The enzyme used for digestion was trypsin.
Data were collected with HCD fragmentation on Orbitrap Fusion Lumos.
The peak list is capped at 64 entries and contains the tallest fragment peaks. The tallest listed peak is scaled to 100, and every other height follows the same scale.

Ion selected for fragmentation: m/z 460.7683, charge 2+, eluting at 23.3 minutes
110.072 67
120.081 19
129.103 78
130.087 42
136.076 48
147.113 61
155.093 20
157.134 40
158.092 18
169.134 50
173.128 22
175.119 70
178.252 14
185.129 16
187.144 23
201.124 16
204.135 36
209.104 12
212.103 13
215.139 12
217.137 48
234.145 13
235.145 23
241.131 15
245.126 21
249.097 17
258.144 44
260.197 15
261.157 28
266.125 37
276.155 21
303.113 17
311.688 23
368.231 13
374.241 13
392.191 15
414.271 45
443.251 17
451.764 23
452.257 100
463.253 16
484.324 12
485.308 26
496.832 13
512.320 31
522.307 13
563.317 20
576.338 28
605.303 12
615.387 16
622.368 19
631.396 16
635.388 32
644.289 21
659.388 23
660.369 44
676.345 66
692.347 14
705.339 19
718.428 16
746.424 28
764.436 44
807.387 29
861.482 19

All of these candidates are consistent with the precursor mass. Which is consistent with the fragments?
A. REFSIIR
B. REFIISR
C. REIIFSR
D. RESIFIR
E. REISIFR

C, namely REIIFSR. Ion matches (b and y): 4 for A, 5 for B, 7 for C, 4 for D and 5 for E.

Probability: 99%
Annotation: 120.081: immonium F; 158.092: y1-NH3; 175.119: y1; 245.126: y2-NH3; 392.191: y3-NH3; 451.764: precursor-H2O^2; 452.257: precursor-NH3^2; 484.324: a4; 512.320: b4; 522.307: y4; 631.396: a5; 635.388: y5; 659.388: b5; 718.428: a6; 746.424: b6; 764.436: y6